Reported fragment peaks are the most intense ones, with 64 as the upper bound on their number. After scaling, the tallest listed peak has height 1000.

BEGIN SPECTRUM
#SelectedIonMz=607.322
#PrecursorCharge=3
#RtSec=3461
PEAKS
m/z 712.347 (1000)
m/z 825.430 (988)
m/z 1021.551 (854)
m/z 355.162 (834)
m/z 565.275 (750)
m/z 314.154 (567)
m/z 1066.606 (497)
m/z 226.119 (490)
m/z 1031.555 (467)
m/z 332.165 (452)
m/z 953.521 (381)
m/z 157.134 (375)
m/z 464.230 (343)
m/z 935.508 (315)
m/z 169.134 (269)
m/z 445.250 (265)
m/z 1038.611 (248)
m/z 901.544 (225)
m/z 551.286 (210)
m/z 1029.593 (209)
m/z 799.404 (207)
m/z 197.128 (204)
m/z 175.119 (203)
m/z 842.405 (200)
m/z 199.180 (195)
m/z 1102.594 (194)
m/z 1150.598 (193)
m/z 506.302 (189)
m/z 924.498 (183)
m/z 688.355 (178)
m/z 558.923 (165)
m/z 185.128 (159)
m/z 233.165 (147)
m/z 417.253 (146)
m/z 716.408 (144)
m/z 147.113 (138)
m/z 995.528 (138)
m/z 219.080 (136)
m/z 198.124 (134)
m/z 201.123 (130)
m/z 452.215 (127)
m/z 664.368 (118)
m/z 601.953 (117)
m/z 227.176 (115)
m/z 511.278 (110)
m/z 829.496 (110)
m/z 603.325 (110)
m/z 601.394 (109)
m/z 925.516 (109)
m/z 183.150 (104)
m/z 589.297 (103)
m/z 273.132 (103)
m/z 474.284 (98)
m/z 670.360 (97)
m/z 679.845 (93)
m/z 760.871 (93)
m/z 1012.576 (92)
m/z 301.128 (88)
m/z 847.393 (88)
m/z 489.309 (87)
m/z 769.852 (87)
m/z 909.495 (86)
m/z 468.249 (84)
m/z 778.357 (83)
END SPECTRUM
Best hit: MSIIPQEPVLFTGTMR
Probability: 99%
Competing matches: -
Modified residues: none
Elemental formula: C81H134N20O23S2
Calculated monoisotopic mass: 1818.9372 Da
Bonds covered: 11 of 15
From protein: ATP-binding cassette sub-family C member 4 (ABCC4, O15439)
Location: 1117-1132
Measured neutral mass: 1818.944 Da
Order not shown by the fragments: M1-S2, P5-Q6, G13-M15
Assigned peaks:
internal PV-CO 169.134
y1 175.119
internal PV 197.128
internal PQ-CO 198.124
internal II-CO 199.180
internal SI 201.123
b2 219.080
internal PQ 226.119
internal II 227.176
b3-H2O 314.154
b3 332.165
internal PQE 355.162
a4 417.253
b4 445.250
internal PQEP 452.215
y4 464.230
internal IPQE 468.249
y9^2 511.278
internal PQEPV 551.286
y5 565.275
internal PQEPVL 664.368
b6 670.360
y12-NH3^2 679.845
y12^2 688.355
y6 712.347
b7 799.404
y7 825.430
y8 924.498
b9 995.528
y9 1021.551
y10 1150.598

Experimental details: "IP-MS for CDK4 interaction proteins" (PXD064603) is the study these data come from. Species of origin: Homo sapiens. Recorded for this sample: strain: HEK-293T; material: cells; genotype: Flag-CDK4 overexpression; treatment: anti-Flag immunoprecipitation; time: 48 h after transfection; extract: Flag M2-agarose pull-down, SDS-PAGE. Digestion: trypsin. MS2 spectra: HCD, acquired on Orbitrap Fusion Lumos.